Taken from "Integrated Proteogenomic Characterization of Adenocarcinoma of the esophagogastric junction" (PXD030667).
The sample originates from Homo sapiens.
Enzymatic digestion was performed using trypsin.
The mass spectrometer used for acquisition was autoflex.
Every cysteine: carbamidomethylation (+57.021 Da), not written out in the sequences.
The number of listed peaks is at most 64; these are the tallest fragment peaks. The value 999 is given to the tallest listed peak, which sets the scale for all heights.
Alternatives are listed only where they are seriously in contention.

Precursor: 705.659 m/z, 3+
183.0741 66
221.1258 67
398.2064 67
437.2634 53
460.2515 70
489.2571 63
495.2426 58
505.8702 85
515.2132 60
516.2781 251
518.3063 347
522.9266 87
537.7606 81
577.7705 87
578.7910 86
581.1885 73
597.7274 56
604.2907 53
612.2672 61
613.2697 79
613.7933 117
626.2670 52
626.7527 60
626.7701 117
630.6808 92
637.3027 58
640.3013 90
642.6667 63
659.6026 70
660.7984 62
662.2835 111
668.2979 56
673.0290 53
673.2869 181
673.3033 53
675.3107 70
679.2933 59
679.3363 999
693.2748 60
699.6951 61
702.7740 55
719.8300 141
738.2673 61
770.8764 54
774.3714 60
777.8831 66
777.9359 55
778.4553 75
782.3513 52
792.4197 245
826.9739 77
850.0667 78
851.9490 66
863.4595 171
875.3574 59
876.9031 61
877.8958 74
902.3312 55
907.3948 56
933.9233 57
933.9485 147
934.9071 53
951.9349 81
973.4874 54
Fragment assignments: [(516.2781, "y5"), (679.3363, "y6"), (792.4197, "y7"), (863.4595, "y8"), (933.9233, "y16 2+"), (518.3063, "b4"), (782.3513, "b6"), (626.7701, "b10 2+"), (662.2835, "b11 2+"), (577.7705, "b10-H3PO4 2+"), (221.1258, "a2")]
Likeliest peptide: TFLRPS[Phospho]PEDEAIYGPNTK
Posterior probability: 0.90
Chemical formula: C91H140N23O33P; Intensity explained: 40%; Bond coverage: 7 of 17; Protein match: Tight junction protein 2 (TJP2, Q9UDY2); Location: 494-511; Neutral mass: 2113.955 Da; Stretches of unproven order: T1-F2, L3-R4, P5-S6, P7-E10, G14-K18